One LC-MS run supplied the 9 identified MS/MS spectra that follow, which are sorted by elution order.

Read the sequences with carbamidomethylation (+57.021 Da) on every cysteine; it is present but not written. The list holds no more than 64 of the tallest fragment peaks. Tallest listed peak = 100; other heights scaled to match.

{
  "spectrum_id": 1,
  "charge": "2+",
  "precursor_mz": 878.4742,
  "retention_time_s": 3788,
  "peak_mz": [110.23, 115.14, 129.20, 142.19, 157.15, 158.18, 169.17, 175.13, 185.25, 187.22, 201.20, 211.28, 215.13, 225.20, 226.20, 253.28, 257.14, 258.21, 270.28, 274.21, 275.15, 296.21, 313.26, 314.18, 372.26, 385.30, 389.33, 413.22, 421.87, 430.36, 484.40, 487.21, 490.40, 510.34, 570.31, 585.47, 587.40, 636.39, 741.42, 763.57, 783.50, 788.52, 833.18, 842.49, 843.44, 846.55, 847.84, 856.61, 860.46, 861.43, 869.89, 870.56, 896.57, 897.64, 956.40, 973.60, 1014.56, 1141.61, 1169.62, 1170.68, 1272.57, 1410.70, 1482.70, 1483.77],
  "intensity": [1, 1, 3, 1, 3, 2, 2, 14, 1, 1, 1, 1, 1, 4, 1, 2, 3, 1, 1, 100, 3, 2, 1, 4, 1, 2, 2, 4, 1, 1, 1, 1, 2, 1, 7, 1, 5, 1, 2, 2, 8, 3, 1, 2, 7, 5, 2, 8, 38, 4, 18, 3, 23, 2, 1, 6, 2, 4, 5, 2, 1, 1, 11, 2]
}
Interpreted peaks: 175.13 -> y1, 274.21 -> y2, 587.40 -> y5, 783.50 -> y7, 896.57 -> y8, 860.46 -> b7, 973.60 -> b8, 1169.62 -> b10, 1482.70 -> b13, 157.15 -> y1-H2O, 257.14 -> y2-NH3, 570.31 -> y5-NH3, 253.28 -> b2-NH3, 843.44 -> b7-NH3, 129.20 -> a1, 1141.61 -> a10, 861.43 -> b7 M+1, 897.64 -> y8 M+1, 1170.68 -> b10 M+1, 1483.77 -> b13 M+1
Matches: {"RLLTTCDIPVPTDVR": "99%"}
Monoisotopic mass: 1754.9349 Da | Precursor neutral mass: 1754.934 Da

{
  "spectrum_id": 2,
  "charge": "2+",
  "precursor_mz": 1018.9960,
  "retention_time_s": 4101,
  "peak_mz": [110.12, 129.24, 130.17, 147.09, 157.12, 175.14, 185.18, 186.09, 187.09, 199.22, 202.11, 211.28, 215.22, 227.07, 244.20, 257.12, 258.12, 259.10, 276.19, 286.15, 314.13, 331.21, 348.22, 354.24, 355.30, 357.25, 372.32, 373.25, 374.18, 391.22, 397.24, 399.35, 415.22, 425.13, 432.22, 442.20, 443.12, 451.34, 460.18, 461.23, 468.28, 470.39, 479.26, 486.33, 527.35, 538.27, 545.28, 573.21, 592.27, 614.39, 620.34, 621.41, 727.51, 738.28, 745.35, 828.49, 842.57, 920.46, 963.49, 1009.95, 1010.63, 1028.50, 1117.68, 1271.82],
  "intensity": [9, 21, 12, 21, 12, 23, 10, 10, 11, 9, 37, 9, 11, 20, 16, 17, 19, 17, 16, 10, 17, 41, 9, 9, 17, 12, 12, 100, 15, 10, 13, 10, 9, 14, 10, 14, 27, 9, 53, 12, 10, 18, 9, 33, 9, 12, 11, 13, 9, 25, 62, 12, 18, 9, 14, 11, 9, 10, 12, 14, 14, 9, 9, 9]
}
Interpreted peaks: 147.09 -> y1, 276.19 -> y2, 373.25 -> y3, 486.33 -> y4, 614.39 -> y5, 727.51 -> y6, 842.57 -> y7, 1117.68 -> y9, 202.11 -> b2, 331.21 -> b3, 460.18 -> b4, 573.21 -> b5, 920.46 -> b8, 468.28 -> y4-H2O, 185.18 -> b2-NH3, 314.13 -> b3-NH3, 442.20 -> b4-H2O, 443.12 -> b4-NH3, 432.22 -> a4, 545.28 -> a5, 745.35 -> a7, 1009.95 -> p-H2O²⁺, 374.18 -> y3 M+1, 461.23 -> b4 M+1
Matches: {"SNEEIEAM[+15.9949]FQDIKLPEK": "99%"}
Monoisotopic mass: 2035.9772 Da | Precursor neutral mass: 2035.977 Da

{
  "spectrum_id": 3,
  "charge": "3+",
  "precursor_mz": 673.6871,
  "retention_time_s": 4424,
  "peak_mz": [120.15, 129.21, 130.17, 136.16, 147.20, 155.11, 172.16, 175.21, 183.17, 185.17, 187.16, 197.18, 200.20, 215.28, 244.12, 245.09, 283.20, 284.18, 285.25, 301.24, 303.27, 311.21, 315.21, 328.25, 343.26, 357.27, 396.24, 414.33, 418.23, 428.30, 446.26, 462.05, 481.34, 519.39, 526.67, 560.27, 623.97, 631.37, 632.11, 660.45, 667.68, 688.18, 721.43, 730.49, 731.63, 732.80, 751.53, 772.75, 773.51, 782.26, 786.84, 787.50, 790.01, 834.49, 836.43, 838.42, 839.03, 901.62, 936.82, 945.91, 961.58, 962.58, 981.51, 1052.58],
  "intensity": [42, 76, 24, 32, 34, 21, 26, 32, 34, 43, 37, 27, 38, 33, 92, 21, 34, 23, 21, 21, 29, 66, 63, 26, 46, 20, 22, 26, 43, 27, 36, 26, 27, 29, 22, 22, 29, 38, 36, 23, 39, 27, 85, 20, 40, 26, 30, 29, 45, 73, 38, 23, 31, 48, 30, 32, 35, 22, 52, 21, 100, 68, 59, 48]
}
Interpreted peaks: 175.21 -> y1, 303.27 -> y2, 519.39 -> y4, 721.43 -> y6, 834.49 -> y7, 981.51 -> y8, 1052.58 -> y9, 790.01 -> y14²⁺, 945.91 -> y17²⁺, 631.37 -> y17³⁺, 200.20 -> b2, 328.25 -> b3, 414.33 -> y3-H2O, 901.62 -> y16-H2O²⁺, 183.17 -> b2-NH3, 311.21 -> b3-NH3, 836.43 -> b8-H2O, 172.16 -> a2, 667.68 -> p-H2O³⁺, 120.15 -> immonium F
Matches: {"QAQINGLEIAFLSDSEKR": "99%"}
Monoisotopic mass: 2018.0433 Da | Precursor neutral mass: 2018.039 Da

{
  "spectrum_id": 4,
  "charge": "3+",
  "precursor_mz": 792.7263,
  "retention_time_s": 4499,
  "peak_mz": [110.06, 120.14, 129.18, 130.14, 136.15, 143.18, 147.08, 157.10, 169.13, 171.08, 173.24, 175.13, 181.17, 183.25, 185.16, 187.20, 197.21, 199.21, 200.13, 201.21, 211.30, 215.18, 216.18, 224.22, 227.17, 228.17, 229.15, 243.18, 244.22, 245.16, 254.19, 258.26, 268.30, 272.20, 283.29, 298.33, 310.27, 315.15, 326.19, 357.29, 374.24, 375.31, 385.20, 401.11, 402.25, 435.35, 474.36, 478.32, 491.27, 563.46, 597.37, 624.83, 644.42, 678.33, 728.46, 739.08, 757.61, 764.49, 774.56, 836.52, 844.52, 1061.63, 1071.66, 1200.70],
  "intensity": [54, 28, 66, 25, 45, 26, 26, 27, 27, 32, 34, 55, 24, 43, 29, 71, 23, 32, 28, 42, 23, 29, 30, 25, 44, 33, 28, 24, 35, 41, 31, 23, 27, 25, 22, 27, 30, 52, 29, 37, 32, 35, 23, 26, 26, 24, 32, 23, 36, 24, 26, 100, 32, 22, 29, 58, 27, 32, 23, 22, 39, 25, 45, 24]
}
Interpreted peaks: 175.13 -> y1, 181.17 -> y3²⁺, 474.36 -> y4, 844.52 -> y8, 491.27 -> y9²⁺, 624.83 -> y12²⁺, 739.08 -> y14²⁺, 597.37 -> y17³⁺, 245.16 -> b2, 374.24 -> b3, 157.10 -> y1-H2O, 227.17 -> b2-H2O, 120.14 -> a1, 110.06 -> immonium H
Matches: {"M[+15.9949]PEVNEAIPMPLGHGALEIGER": "90%"}
Monoisotopic mass: 2375.1614 Da | Precursor neutral mass: 2375.157 Da

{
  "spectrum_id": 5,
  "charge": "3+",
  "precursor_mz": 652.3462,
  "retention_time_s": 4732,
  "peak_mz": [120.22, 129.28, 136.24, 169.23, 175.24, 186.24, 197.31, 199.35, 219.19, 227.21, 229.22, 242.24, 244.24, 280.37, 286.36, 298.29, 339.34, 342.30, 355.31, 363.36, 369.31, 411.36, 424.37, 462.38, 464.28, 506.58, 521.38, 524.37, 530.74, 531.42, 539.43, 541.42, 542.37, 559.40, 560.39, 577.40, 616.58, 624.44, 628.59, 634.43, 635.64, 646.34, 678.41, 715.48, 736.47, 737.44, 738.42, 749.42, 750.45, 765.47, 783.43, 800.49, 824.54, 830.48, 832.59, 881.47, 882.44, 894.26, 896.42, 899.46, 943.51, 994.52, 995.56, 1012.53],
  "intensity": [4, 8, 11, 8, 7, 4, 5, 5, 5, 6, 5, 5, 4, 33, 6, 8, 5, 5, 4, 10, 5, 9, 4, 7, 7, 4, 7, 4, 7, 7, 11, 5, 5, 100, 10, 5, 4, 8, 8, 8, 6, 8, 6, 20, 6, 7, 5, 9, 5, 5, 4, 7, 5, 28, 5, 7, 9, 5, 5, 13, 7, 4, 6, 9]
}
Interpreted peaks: 175.24 -> y1, 363.36 -> y3, 462.38 -> y4, 559.40 -> y5, 280.37 -> y5²⁺, 715.48 -> y7, 830.48 -> y8, 943.51 -> y9, 800.49 -> b8, 899.46 -> b9, 1012.53 -> b10, 244.24 -> y2-H2O, 541.42 -> y5-H2O, 783.43 -> b8-NH3, 881.47 -> b9-H2O, 995.56 -> b10-NH3, 560.39 -> y5 M+1
Matches: {"GMGPENTLVLIDGVPVTSR": "99%"}
Monoisotopic mass: 1954.0194 Da | Precursor neutral mass: 1954.017 Da

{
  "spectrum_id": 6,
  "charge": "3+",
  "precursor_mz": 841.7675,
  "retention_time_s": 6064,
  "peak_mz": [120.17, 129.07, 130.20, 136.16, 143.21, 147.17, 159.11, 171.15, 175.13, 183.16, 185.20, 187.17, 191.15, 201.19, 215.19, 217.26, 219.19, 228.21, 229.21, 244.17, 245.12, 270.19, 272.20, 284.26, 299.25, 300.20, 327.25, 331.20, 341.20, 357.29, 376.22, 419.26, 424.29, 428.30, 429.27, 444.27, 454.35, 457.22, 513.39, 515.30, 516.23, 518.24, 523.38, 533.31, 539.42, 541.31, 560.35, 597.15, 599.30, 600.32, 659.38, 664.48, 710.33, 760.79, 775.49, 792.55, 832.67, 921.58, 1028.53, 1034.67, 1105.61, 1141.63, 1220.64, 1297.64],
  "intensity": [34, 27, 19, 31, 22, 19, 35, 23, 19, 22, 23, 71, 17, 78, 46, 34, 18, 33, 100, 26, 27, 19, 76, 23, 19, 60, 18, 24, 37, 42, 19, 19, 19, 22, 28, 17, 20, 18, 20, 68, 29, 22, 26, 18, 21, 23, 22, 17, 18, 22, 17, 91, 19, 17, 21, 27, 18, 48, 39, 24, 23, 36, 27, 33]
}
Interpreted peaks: 147.17 -> y1, 284.26 -> y2, 341.20 -> y3, 171.15 -> y3²⁺, 454.35 -> y4, 664.48 -> y6, 792.55 -> y7, 921.58 -> y8, 1034.67 -> y9, 1105.61 -> y10, 1220.64 -> y11, 229.21 -> b2, 300.20 -> b3, 560.35 -> b5, 129.07 -> y1-H2O, 775.49 -> y7-NH3, 429.27 -> b4-H2O, 201.19 -> a2, 272.20 -> a3, 419.26 -> a4, 120.17 -> immonium F, 159.11 -> immonium W
Matches: {"VEAFLNSELNWDAIEQPLLGHK": "99%"}
Monoisotopic mass: 2522.2805 Da | Precursor neutral mass: 2522.281 Da

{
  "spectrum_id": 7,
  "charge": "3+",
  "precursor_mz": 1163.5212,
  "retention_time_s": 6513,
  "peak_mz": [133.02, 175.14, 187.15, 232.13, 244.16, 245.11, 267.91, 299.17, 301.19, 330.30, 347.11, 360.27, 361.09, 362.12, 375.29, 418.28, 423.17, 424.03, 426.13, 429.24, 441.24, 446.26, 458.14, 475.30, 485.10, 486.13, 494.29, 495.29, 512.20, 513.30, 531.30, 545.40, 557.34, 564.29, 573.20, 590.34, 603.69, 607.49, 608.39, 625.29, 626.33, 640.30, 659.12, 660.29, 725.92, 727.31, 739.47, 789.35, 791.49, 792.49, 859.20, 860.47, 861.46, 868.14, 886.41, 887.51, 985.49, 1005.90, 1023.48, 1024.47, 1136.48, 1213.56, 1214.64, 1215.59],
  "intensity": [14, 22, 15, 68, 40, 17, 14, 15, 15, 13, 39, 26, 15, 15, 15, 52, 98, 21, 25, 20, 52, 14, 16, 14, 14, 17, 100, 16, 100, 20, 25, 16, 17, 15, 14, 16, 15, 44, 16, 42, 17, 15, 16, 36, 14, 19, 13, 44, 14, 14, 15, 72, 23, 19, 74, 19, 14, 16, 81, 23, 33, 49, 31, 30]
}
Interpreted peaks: 175.14 -> y1, 232.13 -> y2, 347.11 -> y3, 418.28 -> y4, 531.30 -> y5, 660.29 -> y6, 789.35 -> y7, 860.47 -> y8, 1023.48 -> y9, 1136.48 -> y10, 441.24 -> b4, 512.20 -> b5, 625.29 -> b6, 739.47 -> b7, 886.41 -> b8, 985.49 -> b9, 423.17 -> b4-H2O, 424.03 -> b4-H2O M+1, 626.33 -> b6 M+1, 861.46 -> y8 M+1, 887.51 -> b8 M+1, 1024.47 -> y9 M+1
Matches: {"[-17.0265]-QDLTALNFVTIDSASTEDM[+15.9949]DDALYAEELADGR": "99%"}
Monoisotopic mass: 3487.5461 Da | Precursor neutral mass: 3487.542 Da

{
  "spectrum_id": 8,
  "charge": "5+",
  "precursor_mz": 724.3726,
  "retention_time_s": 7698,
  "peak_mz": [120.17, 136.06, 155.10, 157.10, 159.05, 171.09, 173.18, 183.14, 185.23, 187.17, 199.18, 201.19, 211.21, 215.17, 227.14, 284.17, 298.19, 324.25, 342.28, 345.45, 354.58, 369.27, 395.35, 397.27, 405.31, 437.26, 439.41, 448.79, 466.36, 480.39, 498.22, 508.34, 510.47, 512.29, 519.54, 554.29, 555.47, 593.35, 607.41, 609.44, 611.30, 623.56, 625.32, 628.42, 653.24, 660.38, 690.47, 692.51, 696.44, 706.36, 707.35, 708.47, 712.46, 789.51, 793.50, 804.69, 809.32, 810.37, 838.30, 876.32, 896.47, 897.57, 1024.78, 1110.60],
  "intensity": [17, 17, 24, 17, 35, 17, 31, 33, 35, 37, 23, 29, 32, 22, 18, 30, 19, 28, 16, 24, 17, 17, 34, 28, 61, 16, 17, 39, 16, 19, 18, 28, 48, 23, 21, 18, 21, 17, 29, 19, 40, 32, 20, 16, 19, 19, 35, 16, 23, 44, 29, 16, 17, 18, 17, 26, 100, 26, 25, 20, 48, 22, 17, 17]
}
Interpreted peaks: 512.29 -> y4, 712.46 -> y6, 809.32 -> y7, 405.31 -> y7²⁺, 896.47 -> y8, 448.79 -> y8²⁺, 1110.60 -> y10, 690.47 -> y13²⁺, 1024.78 -> y19²⁺, 804.69 -> y22³⁺, 838.30 -> y23³⁺, 187.17 -> b2, 284.17 -> b3, 397.27 -> b4, 510.47 -> b5, 623.56 -> b6, 793.50 -> b8, 157.10 -> y1-H2O, 159.05 -> a2, 369.27 -> a4, 810.37 -> y7 M+1, 897.57 -> y8 M+1
Matches: {"DAPLLIAVTVLTSM[+15.9949]ETSDLHDLGVTLSPAEHAER": "90%"}
Monoisotopic mass: 3616.8294 Da | Precursor neutral mass: 3616.827 Da

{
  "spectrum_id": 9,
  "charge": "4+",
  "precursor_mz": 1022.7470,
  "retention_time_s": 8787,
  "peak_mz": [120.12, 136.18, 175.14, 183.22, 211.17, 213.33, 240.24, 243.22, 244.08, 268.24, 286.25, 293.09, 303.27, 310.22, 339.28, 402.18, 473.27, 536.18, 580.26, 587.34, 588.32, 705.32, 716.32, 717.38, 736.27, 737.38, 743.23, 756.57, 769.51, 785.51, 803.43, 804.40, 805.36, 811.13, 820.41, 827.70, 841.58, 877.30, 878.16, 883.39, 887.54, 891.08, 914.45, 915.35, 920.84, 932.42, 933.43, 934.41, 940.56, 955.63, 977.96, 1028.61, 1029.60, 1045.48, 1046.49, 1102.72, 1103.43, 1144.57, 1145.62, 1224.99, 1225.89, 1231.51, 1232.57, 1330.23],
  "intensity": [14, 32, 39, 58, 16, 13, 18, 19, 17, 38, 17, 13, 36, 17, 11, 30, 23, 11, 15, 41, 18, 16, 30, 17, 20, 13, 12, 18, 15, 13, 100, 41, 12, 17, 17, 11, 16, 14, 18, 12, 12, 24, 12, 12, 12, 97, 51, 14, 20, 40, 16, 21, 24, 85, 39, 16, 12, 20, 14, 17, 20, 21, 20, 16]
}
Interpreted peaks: 175.14 -> y1, 303.27 -> y2, 402.18 -> y3, 473.27 -> y4, 587.34 -> y5, 716.32 -> y6, 803.43 -> y7, 932.42 -> y8, 1045.48 -> y9, 1144.57 -> y10, 705.32 -> b6, 877.30 -> b8, 756.57 -> b13²⁺, 841.58 -> b15²⁺, 891.08 -> b16²⁺, 955.63 -> b17²⁺, 1102.72 -> b19²⁺, 1224.99 -> b22²⁺, 1330.23 -> b24²⁺, 914.45 -> y8-H2O, 915.35 -> y8-NH3, 820.41 -> y15²⁺ or b7, 1231.51 -> y11 or b11-H2O, 120.12 -> immonium F, 136.18 -> immonium Y, 588.32 -> y5 M+1, 717.38 -> y6 M+1, 804.40 -> y7 M+1, 933.43 -> y8 M+1, 1046.49 -> y9 M+1, 1145.62 -> y10 M+1
Matches: {"GFYAEHDGKPFFDGLVEFM[+15.9949]TSGPIVVSVLESENAVQR": "99%"}
Monoisotopic mass: 4086.9673 Da | Precursor neutral mass: 4086.959 Da

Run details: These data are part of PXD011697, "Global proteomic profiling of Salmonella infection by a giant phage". The study asks whether mass spectrometry can characterise the proteome of the giant Salmonella phage SPN3US during liquid infection of Salmonella Typhimurium. Cultures were infected with phage or mock-infected with buffer and sampled at several time points after infection. Whole-cell proteins were separated by SDS-PAGE and each lane was cut into slices for LC-MS/MS. Conditions of this sample: organism: Salmonella enterica serovar Typhimurium; material: cells; medium: M9CA medium with glucose. The protein sample was treated with trypsin for digestion. Mass spectrometer used: Orbitrap Fusion Lumos. Fragment m/z values are accurate only to about 0.5.